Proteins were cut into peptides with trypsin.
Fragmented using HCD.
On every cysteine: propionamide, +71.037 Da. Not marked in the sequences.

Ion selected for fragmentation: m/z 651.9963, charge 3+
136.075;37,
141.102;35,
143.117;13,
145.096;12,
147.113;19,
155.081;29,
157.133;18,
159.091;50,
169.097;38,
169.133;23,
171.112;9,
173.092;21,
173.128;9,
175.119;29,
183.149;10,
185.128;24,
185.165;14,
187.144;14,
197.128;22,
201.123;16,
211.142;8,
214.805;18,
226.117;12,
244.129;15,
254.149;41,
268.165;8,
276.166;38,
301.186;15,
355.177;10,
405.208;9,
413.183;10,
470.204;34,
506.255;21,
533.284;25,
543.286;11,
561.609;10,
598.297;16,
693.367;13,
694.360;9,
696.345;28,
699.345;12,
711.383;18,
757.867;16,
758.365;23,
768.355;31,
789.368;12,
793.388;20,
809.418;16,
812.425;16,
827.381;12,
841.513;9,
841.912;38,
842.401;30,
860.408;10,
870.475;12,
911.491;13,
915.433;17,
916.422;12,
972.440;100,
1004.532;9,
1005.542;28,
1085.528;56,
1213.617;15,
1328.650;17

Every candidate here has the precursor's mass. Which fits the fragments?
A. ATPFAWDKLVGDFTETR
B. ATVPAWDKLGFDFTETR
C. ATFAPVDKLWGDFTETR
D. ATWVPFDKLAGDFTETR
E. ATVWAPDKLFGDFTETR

Selected: B, ATVPAWDKLGFDFTETR.

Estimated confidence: 99%
Fragment ions:
141.102 internal PA-CO
143.117 internal LG-CO
145.096 a2
155.081 b2-H2O
159.091 imm(W)
169.097 internal PA
169.133 internal VP-CO
171.112 internal LG
173.092 b2
173.128 internal TV-CO
175.119 y1
197.128 internal VP
201.123 internal TV
244.129 internal DK
254.149 b3-H2O
268.165 internal VPA
276.166 y2
355.177 internal PAW
405.208 y3
470.204 internal PAWD
506.255 y4
561.609 y14^3
598.297 internal PAWDK
711.383 internal PAWDKL
757.867 y12^2
758.365 y12^2 isotope
768.355 y6
793.388 y13^2
841.912 y14^2
915.433 y7
972.440 y8
1085.528 y9
1213.617 y10
1328.650 y11